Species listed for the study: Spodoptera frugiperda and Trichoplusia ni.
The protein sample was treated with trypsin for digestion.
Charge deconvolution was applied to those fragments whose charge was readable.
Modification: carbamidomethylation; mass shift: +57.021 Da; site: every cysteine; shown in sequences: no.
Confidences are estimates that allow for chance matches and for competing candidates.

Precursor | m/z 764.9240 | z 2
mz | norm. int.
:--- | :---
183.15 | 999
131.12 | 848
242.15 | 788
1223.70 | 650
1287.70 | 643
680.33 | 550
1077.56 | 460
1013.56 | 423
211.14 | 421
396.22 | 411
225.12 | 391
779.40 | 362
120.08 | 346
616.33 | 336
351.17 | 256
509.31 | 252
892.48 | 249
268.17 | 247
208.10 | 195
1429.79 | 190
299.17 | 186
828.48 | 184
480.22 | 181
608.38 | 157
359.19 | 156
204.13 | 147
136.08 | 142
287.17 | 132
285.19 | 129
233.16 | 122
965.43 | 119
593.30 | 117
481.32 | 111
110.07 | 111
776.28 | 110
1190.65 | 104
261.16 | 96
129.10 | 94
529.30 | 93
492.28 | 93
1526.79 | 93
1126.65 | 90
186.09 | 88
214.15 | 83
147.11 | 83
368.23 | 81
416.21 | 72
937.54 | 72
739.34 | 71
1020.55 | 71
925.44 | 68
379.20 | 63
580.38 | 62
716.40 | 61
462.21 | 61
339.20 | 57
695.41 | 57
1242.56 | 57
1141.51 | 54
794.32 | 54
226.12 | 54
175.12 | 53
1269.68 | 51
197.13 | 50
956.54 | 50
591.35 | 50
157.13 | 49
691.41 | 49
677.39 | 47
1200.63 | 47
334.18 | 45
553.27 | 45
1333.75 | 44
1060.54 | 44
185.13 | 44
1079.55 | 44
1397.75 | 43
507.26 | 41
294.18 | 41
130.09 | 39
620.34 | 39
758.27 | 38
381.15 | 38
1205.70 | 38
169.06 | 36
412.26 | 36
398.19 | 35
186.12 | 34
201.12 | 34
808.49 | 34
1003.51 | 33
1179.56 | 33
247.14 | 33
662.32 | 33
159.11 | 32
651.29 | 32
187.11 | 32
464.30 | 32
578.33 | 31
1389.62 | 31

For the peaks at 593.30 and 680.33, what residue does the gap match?
Delta = 87.03; match: serine (S) (residue mass 87.03).

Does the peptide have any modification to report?
Yes, the peptide bears oxidation on M12.

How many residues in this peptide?
The peptide is 14 residues long.

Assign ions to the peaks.
mz,ion
147.11,y1
204.13,y2
351.17,y3
480.22,y4
593.30,y5
680.33,y6
779.40,y7
892.48,y8
1077.56,y10
1190.65,y11
1287.70,y12
242.15,b2
339.20,b3
509.31,b5
129.10,y1-H2O
130.09,y1-NH3
186.12,y2-H2O
187.11,y2-NH3
287.17,y3-CH4SO
416.21,y4-CH4SO
462.21,y4-H2O
529.30,y5-CH4SO
616.33,y6-CH4SO
662.32,y6-H2O
828.48,y8-CH4SO
956.54,y9-CH4SO
1003.51,y9-NH3
1013.56,y10-CH4SO
1060.54,y10-NH3
1126.65,y11-CH4SO
1223.70,y12-CH4SO
1269.68,y12-H2O
1397.75,y13-H2O
225.12,b2-NH3
492.28,b5-NH3
620.34,b6-NH3
214.15,a2
268.17,int(PLG)
299.17,int(LGQ)
396.22,int(QPLG)
412.26,int(LGQL)
608.38,int(PLGQLV)

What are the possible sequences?
LQPLGQLVSLEM(ox)GK
Reliability: 0.99

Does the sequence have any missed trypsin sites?
None were missed.

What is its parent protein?
aldehyde dehydrogenase (NAD(+)) (SFRICE_000126, A0A2H1W1R1, Spodoptera frugiperda), residues 287 to 300 (shared; other genes: 2).

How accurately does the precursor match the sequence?
Calculated m/z 764.9238 implies an error of +0.2 ppm.

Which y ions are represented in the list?
y1, y2, y3, y4, y5, y6, y7, y8, y10, y11 and y12.